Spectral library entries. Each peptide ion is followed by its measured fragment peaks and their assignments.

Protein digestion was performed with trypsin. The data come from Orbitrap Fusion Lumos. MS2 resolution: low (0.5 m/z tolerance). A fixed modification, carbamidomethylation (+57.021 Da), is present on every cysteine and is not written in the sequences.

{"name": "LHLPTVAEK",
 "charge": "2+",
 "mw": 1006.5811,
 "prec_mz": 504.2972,
 "msms": [[110.26, 10, "imm H"], [120.14, 11], [129.19, 16, "y1-H2O+"], [130.15, 8], [147.21, 18, "y1+"], [166.15, 18], [175.13, 6], [187.19, 6], [199.26, 7], [217.13, 6], [223.21, 22, "a2+"], [227.22, 6], [234.18, 21, "b2-NH3+"], [245.15, 6], [251.20, 100, "b2+"], [258.16, 6, "y2-H2O+"], [260.27, 7], [263.17, 6], [276.18, 7, "y2+"], [346.20, 6, "b3-H2O+"], [347.25, 11, "y3+"], [364.28, 44, "b3+"], [369.25, 6], [432.32, 8], [446.33, 7, "y4+"], [447.81, 36, "y8++"], [486.42, 16], [487.25, 6], [495.39, 11, "precursor-H2O++"], [498.32, 8], [545.33, 6, "b5-NH3+"], [611.29, 5], [619.26, 6], [626.39, 6, "y6-H2O+"], [644.41, 71, "y6+"], [757.45, 53, "y7+"], [762.39, 5], [793.55, 7], [861.48, 6, "b8+"], [894.46, 7, "y8+"]]}
Posterior probability: 0.99